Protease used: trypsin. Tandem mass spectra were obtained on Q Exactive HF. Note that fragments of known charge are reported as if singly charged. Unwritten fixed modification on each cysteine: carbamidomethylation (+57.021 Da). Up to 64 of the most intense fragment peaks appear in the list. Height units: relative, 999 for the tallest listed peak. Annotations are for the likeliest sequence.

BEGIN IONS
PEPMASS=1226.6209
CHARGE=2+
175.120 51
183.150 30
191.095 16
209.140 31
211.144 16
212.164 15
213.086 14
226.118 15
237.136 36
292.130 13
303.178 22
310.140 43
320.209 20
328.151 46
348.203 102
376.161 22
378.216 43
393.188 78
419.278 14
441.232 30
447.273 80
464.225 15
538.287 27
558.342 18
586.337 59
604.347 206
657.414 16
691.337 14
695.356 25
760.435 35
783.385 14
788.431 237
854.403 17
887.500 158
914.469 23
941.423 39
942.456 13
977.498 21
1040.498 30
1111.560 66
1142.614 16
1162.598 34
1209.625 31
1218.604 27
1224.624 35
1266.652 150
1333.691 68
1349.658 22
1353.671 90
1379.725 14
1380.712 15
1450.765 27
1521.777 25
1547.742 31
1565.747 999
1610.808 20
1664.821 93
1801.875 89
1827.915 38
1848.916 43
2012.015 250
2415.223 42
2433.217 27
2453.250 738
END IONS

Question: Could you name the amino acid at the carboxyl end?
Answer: That is arginine (R).

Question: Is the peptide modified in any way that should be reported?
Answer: Yes, it bears acetylation on the N-terminus.

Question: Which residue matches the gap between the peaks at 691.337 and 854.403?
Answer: The spacing of 163.066 matches tyrosine (Y), whose residue mass is 163.063.

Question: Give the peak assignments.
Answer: y1 +R at 175.120, y3 +AG at 303.178, y7 at 691.337, y8 +Y at 854.403, y10 +VS at 1040.498, y12 +LA at 1224.624, y13 +E at 1353.671, y15 +PD at 1565.747, y15 2+ at 783.385, y16 +V at 1664.821, y17 +H at 1801.875, y19 +PL at 2012.015, b3 +(+42.01)-STP at 328.151, b4 +I at 441.232, b5 +P at 538.287, b7 +LH at 788.431, b8 +V at 887.500, y15-H2O at 1547.742, b2-H2O at 213.086, b3-H2O at 310.140, a7 at 760.435, internal-PI-CO at 183.150, internal-HV-CO at 209.140, internal-PI at 211.144, internal-HV at 237.136, internal-PLH at 348.203, internal-PLHV at 447.273, internal-PIPLH at 558.342, internal-PIPLHV at 657.414

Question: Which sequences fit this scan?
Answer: (+42.01)-STPIPLHVPDELAVSYGTTEAGR, probability 0.99

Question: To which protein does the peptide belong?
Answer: Aminoglycoside/hydroxyurea antibiotic resistance kinase (SRIMR7_40240, A0ABY3ZDL5), residues 2 to 24.